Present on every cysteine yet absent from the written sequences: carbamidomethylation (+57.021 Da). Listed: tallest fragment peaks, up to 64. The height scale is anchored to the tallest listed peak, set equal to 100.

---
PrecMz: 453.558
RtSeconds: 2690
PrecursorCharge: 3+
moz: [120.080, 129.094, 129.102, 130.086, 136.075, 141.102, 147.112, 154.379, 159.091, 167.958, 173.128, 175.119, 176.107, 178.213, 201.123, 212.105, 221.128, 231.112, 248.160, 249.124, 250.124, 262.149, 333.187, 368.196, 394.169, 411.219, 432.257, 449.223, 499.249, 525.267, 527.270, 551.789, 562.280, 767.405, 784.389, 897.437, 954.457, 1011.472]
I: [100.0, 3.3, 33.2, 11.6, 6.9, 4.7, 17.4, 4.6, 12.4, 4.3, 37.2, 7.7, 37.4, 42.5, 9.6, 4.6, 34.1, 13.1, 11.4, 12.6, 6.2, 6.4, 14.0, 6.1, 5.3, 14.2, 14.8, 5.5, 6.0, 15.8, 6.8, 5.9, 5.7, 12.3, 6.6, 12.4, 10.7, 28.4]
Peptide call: FTVDEK[GG]NYTK, 0.99
Elemental formula: C60H91N15O21 | Matched intensity: 60% | Cleavages seen: 7 of 9 | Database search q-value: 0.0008
Peak assignments: {"120.080": "Imm-F", "173.128": "int(TV-CO)", "221.128": "a2", "129.102": "y1-H2O", "1011.472": "y7", "147.112": "y1", "525.267": "y4", "411.219": "y3", "231.112": "b2-H2O", "249.124": "b2", "767.405": "y5", "130.086": "y1-NH3", "248.160": "y2", "201.123": "int(TV)", "136.075": "Imm-Y"}

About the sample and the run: This one is from Homo sapiens. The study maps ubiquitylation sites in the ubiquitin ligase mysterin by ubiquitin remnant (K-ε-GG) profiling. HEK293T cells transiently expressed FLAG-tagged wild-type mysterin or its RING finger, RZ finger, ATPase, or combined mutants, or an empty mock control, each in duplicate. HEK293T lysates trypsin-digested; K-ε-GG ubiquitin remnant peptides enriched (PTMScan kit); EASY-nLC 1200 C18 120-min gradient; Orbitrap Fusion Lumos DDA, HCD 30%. The sample: strain: HEK293T; material: cells; genotype: mysterin RING finger and RZ finger mutant (H4014N/H4509A) overexpression; extract: K-ε-GG ubiquitin remnant peptide enrichment. The enzyme used for digestion was trypsin. Precursors were fragmented using HCD; instrument: Orbitrap Fusion Lumos.